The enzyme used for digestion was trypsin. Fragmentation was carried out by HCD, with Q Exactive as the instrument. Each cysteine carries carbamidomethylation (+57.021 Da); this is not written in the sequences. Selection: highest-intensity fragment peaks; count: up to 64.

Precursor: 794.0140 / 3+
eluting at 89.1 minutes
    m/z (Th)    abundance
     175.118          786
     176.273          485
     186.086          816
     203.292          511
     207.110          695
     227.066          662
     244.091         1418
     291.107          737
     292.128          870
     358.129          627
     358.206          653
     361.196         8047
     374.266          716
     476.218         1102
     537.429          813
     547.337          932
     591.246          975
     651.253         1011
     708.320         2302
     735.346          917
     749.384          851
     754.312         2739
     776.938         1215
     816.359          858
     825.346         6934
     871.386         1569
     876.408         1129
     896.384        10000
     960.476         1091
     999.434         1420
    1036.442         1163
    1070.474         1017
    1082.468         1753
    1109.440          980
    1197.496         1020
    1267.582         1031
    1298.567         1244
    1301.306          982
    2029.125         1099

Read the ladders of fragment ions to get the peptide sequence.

The neutral mass calculated from the precursor m/z 794.0140 and charge 3+ is 2379.020 Da.

Stepping through the y ions from the C-terminus, beginning from water plus a proton (19.018):
y1 175.118: +156.100 = R
y2 361.196: +186.078 = W
y3 476.218: +115.022 = D
y4 591.246: +115.028 = D
y5 754.312: +163.066 = Y
y6 825.346: +71.034 = A
y7 896.384: +71.038 = A
y8 1082.468: +186.084 = W
Remaining mass between the last y ion and MH+: 1297.56 = a gap that this step does not resolve

The b-ion series, read from the N-terminus, with a start of 1.007 (one proton):
b? 708.320: +707.313 = a gap that this step does not resolve
b? 871.386: +163.066 = Y
b? 999.434: +128.048 = Q
b? 1070.474: +71.040 = A
b? 1298.567: +228.093 = a mass that would fit D + L/I, or E + V, or M + P, or N + N

Putting the steps together: [707.313]YQA[228.093]WAAYDDWR. This is not a full sequence.

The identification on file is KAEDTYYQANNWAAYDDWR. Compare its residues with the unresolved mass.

KAEDTY accounts for the 707.313 gap (calc. 707.313).
NN accounts for the 228.093 gap (calc. 228.086).
Calculated mass 2379.019 Da; observed 2379.020 Da.

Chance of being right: 0.99
Peak assignments:
175.118: y1
186.086: int AN
292.128: int YQ
361.196: y2
476.218: y3
591.246: y4
708.320: b6
754.312: y5
825.346: y6
871.386: b7
896.384: y7
999.434: b8
1070.474: b9
1082.468: y8
1298.567: b11